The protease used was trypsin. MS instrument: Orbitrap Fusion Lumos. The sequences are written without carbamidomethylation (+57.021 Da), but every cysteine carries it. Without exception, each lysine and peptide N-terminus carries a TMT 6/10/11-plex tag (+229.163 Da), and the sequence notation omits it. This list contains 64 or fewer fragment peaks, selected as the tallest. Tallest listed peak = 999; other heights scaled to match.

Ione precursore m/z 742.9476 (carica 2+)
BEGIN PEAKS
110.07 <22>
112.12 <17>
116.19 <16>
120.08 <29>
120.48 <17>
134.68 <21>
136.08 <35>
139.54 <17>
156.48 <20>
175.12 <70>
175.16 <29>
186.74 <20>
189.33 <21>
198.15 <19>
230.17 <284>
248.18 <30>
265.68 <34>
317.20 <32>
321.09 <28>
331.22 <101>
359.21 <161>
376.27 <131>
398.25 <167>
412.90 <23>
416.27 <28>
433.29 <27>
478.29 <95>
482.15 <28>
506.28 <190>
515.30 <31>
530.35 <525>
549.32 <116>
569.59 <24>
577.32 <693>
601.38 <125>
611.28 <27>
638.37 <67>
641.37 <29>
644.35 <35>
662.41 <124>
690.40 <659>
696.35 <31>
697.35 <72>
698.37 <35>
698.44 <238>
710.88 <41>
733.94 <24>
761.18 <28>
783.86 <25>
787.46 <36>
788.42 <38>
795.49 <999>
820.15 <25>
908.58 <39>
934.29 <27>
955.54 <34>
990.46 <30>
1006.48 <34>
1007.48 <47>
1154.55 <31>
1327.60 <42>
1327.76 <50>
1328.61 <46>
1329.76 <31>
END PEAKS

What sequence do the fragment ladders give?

Precursor m/z 742.9476 at 2+ works out to 1483.881 Da neutral mass.

Here is the y series, read from the C-terminus and starting from water plus a proton (19.018):
y1 376.27: +357.25 = K(+229.16)
y2 433.29: +57.02 = G
y3 530.35: +97.06 = P
y4 601.38: +71.03 = A
y5 698.44: +97.06 = P
y6 795.49: +97.05 = P
y7 908.58: +113.09 = L/I
From the end of the y ladder to the whole peptide (MH+): 576.31 = a gap, left open

b series, N-terminal end first, starting from the mass of a proton (1.007):
b1 359.21: +358.20 = E with the terminal +229.16
b2 506.28: +147.07 = F
b3 577.32: +71.04 = A
b4 690.40: +113.08 = L/I
b5 787.46: +97.06 = P
b7 955.54: +168.08 = a gap that fits A + P (order open)
Remainder from the last b ion to MH+ minus water: 511.34 = a gap, left open

Sequence matched: EFALPPAPGK (theoretical mass 1483.880 Da). Note that the steps do not separate L from I.

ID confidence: confident, 99%
Peak annotations: 376.27 -> y1, 433.29 -> y2, 530.35 -> y3, 601.38 -> y4, 698.44 -> y5, 795.49 -> y6, 398.25 -> y6(2+), 908.58 -> y7, 359.21 -> b1, 506.28 -> b2, 577.32 -> b3, 690.40 -> b4, 787.46 -> b5, 955.54 -> b7, 416.27 -> y2-NH3, 331.22 -> a1, 478.29 -> a2, 549.32 -> a3, 662.41 -> a4, 733.94 -> prec-H2O(2+), 120.08 -> imm. F, 230.17 -> whole tag